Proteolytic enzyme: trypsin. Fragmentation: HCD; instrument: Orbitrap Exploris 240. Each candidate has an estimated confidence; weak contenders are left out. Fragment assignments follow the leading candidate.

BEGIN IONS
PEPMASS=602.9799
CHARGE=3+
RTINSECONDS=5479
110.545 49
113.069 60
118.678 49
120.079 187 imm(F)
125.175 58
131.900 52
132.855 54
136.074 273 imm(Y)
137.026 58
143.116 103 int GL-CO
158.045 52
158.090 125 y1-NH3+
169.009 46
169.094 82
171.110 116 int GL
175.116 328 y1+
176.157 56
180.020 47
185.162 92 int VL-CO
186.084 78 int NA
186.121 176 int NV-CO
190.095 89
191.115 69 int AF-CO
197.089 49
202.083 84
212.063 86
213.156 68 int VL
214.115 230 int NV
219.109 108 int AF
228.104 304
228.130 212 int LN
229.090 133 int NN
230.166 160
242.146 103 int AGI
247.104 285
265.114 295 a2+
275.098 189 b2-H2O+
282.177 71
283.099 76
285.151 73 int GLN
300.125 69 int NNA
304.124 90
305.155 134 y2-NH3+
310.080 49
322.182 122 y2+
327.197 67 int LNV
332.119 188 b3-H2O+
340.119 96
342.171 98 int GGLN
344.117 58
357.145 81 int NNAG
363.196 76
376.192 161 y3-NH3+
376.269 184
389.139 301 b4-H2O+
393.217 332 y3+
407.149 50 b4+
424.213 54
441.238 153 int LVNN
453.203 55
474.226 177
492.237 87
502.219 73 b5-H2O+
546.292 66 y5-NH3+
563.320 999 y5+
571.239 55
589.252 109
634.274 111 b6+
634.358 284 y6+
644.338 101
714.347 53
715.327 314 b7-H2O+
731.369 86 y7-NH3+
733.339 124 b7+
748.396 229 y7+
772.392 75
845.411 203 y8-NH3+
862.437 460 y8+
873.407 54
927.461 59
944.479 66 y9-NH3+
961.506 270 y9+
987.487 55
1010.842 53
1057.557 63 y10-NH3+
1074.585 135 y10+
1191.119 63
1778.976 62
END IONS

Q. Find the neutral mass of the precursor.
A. The value is 1805.918 Da, the product of (m/z − 1.00728) and 3.

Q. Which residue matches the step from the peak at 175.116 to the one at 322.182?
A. The gap comes to 147.066. The residue that fits is phenylalanine (F), residue mass 147.068.

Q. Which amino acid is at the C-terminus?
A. Arginine, R.

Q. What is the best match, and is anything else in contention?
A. {"EYGGLNVLVNNAGIAFR": 0.99}

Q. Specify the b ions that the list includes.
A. b4, b6 and b7.